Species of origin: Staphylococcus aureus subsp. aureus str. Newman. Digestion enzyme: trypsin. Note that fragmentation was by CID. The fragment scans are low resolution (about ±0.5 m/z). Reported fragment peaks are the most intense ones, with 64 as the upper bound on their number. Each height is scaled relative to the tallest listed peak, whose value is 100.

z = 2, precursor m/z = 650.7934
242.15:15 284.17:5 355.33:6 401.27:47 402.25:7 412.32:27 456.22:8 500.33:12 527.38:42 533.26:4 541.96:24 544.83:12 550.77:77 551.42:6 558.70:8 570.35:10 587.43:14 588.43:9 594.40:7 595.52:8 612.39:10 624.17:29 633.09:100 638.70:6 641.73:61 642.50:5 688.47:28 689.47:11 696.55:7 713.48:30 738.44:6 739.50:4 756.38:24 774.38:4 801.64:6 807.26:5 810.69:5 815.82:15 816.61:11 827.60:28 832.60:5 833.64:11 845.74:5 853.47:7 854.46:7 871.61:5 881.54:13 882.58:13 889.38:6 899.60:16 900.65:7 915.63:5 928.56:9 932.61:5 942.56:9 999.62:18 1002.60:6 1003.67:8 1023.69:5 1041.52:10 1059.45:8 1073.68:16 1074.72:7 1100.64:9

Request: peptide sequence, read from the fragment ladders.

With m/z 650.7934 and charge 2+, the precursor has a neutral mass of 1299.572 Da.

y series (read from the C-terminus; start 19.018, water plus a proton):
y? 242.15: +223.13 = a gap, left open
y? 355.33: +113.18 = L/I
y? 412.32: +56.99 = G
y? 527.38: +115.06 = D
y? 713.48: +186.10 = W
y? 827.60: +114.12 = N
y? 942.56: +114.96 = D
y? 999.62: +57.06 = G
y? 1100.64: +101.02 = T
End of the y ladder to MH+: 199.94 = a gap that may be A + E, or L/I + S, or T + V (this step gives no order)

We read the b series from the N-terminus, starting from a proton (1.007):
b? 774.38: +773.37 = a gap, left open
b? 889.38: +115.00 = D
b? 1059.45: +170.07 = a gap that may be A + V, or G + L/I (this step gives no order)
Step from the last b ion to MH+ less water: 223.12 = a gap, left open

So far the sequence reads (199.94 Da)TGDNWDGL(223.13 Da), with masses in place of the unread parts. L stands for leucine or isoleucine, which have the same mass.

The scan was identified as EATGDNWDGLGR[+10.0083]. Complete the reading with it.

The gap of 199.94 is EA, calculated 200.080.
The gap of 223.13 is GR[+10.0083], calculated 223.131.
Total: 1299.572 Da calculated, 1299.572 Da from the precursor.

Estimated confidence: 0.99
Ions assigned: 242.15 is y2, 284.17 is b3-H2O, 355.33 is y3, 412.32 is y4, 456.22 is b5-H2O, 500.33 is y9++, 527.38 is y5, 541.96 is y10-H2O++, 550.77 is y10++, 570.35 is b6-H2O, 641.73 is prec-H2O++, 713.48 is y6, 756.38 is b7-H2O, 774.38 is b7, 827.60 is y7, 889.38 is b8, 942.56 is y8, 999.62 is y9, 1041.52 is b10-H2O, 1059.45 is b10, 1100.64 is y10